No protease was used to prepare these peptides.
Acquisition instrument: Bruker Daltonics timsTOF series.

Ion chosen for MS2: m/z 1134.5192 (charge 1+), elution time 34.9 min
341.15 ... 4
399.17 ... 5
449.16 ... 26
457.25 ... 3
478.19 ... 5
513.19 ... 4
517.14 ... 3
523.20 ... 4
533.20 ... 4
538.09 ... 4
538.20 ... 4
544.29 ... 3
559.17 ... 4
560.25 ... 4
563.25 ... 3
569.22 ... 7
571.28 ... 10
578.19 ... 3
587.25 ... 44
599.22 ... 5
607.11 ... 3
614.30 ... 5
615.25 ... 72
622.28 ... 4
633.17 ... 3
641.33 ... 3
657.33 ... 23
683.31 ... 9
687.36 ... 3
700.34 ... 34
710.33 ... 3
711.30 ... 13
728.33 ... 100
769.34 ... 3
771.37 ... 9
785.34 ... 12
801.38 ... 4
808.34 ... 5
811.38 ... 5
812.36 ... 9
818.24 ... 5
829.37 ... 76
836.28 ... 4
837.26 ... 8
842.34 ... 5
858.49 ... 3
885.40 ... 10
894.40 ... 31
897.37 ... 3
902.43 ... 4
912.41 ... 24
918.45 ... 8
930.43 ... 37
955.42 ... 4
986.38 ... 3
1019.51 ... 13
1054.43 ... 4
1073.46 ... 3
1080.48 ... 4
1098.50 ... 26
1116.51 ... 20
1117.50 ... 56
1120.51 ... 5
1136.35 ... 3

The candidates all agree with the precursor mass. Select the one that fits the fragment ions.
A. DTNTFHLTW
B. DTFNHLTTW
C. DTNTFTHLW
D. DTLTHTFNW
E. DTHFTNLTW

Option B: DTFNHLTTW. In terms of matched b and y ions, the counts are 4 for A, 9 for B, 3 for C, 3 for D and 4 for E.

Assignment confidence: secure, 99%
Marked peaks:
478.19	b_4
587.25	a_5
615.25	b_5
657.33	y_5
700.34	a_6
710.33	b_6-H2O
711.30	b_6-NH3
728.33	b_6
771.37	y_6
801.38	a_7
811.38	b_7-H2O
812.36	b_7-NH3
829.37	b_7
902.43	a_8
912.41	b_8-H2O
918.45	y_7
930.43	b_8
1019.51	y_8
1116.51	precursor-H2O
1117.50	precursor-NH3